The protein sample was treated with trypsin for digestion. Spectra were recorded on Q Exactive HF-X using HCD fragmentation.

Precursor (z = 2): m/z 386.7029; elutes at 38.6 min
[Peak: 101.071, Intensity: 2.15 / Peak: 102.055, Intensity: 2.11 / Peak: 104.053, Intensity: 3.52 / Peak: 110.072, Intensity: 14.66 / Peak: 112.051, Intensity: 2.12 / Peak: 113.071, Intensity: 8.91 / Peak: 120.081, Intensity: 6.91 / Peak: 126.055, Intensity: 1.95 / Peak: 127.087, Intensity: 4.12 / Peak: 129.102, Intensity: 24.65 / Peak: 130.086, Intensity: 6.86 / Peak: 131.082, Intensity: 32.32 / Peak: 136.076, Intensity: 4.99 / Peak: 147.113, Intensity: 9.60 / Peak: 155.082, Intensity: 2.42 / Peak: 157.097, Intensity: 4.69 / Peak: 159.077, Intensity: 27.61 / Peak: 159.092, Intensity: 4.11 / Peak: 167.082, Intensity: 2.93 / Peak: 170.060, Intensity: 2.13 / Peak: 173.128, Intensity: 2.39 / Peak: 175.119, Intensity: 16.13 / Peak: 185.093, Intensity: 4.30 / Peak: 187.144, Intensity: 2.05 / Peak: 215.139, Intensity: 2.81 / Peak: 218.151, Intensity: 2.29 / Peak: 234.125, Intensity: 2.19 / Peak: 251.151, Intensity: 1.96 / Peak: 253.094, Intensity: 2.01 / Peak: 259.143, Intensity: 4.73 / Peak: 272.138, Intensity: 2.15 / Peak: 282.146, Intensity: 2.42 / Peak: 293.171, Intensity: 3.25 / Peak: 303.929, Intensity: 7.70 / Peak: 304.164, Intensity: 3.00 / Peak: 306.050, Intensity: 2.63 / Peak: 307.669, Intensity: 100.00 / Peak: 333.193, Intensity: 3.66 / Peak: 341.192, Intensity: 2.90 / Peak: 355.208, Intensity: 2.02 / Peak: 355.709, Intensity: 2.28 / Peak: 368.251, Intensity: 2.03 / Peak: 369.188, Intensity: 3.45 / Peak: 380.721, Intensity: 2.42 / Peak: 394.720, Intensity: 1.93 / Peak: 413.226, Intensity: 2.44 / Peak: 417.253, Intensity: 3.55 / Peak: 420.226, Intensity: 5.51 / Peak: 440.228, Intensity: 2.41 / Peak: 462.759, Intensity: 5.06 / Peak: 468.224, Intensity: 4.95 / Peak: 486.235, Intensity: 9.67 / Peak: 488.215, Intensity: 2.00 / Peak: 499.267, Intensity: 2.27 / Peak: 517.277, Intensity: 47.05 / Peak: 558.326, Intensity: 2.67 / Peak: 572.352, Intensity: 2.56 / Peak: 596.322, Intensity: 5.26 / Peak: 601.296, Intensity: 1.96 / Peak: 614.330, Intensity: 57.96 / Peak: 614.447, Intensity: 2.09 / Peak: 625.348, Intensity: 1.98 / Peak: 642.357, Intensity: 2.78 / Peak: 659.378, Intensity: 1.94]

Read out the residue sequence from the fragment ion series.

The 2+ precursor at m/z 386.7029 corresponds to a neutral mass of 771.391 Da.

With water plus a proton (19.018) as the starting point, the y ladder from the C-terminus reads:
y1 147.113: +128.095 = K
y2 333.193: +186.080 = W
y3 420.226: +87.033 = S
y4 517.277: +97.051 = P
y5 614.330: +97.053 = P
Subtracting the last y ion from MH+: 158.07 = perhaps A + S, or G + T (order unknown)

Result: [158.07]PPSWK, incomplete where a mass is shown.

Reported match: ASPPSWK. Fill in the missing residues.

The gap of 158.07 is AS, calculated 158.069.
Total: 771.392 Da calculated, 771.391 Da from the precursor.

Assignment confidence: very high, 99%
Peak labels:
307.669 → y5++
614.330 → y5
517.277 → y4
131.082 → a2
159.077 → b2
129.102 → y1-H2O
147.113 → y1
130.086 → y1-NH3
420.226 → y3
596.322 → y5-H2O
468.224 → int PPSW
259.143 → y4++
157.097 → int SP-CO
185.093 → int SP
159.092 → Imm-W
333.193 → y2
167.082 → int SP-H2O
282.146 → int SPP
499.267 → y4-H2O